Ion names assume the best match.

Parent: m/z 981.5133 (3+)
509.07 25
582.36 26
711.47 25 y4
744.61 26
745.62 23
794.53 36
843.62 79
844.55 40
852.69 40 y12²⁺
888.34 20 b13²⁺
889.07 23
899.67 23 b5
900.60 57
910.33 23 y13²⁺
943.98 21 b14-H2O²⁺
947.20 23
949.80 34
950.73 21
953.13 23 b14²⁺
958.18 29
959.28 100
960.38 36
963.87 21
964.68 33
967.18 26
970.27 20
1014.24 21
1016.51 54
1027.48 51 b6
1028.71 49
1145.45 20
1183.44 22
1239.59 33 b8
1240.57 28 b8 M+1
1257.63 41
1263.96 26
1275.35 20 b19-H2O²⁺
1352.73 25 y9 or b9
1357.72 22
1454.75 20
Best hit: [+229.1629]-IWEQIQPDLHTNAEC[+125.0477]VATYK[+229.1629] - secure
Mods: a TMT 6/10/11-plex tag on the N-terminus, N-ethylmaleimide on C15 and a TMT 6/10/11-plex tag on K20
Formula: C127[13C]8H206N30[15N]2O39S
Taxon: Mus musculus
Neutral mass: 2941.518 Da

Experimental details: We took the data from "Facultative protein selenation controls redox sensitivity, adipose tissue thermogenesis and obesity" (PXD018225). Species of origin: Mus musculus. For digestion, trypsin was used. MS instrument: LTQ Orbitrap Velos | fragmentation: CID. Fragment masses are of low resolution, good to about 0.5 m/z.